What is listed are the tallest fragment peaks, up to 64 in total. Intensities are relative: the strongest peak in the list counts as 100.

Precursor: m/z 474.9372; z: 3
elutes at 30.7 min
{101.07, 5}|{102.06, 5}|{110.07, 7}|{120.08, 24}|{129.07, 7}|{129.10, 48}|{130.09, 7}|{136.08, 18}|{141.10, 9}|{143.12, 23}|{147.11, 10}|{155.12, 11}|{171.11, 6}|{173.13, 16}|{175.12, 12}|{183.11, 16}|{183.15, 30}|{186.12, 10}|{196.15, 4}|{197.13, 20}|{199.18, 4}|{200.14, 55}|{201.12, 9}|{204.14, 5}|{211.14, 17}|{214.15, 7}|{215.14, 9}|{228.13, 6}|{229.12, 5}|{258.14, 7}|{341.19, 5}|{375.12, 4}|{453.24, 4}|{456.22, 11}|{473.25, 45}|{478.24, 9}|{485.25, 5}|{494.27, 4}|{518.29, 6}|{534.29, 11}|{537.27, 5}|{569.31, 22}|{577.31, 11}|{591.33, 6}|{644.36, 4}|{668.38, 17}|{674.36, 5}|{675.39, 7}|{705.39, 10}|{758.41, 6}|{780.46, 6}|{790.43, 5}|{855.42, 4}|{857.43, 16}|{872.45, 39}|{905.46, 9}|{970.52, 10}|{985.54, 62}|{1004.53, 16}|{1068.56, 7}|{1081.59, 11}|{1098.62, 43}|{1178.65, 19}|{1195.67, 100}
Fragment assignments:
  110.07 imm H
  120.08 imm F
  129.10 y1-18
  130.09 y1-17
  147.11 y1
  183.15 int. LP-28
  200.14 a2
  211.14 int. LP
  228.13 b2
  644.36 y4
  758.41 y5
  855.42 y6-17
  872.45 y6
  985.54 y7
  1081.59 y8-17
  1098.62 y8
  1178.65 y9-17
  1195.67 y9
Likeliest peptide: NLPLLNNH[Carbamidomethyl]FRK
Probability: 70%
Close rivals: anything else, 30%
Precursor neutral mass: 1421.790 Da

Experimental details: The sample comes from Candida albicans. Experimental condition: strain: T0; genotype: wild type; material: cells; medium: YPD; time: exponential phase (OD 1.0-1.5). The protease used was trypsin. The mass spectrometer used for acquisition was Q Exactive.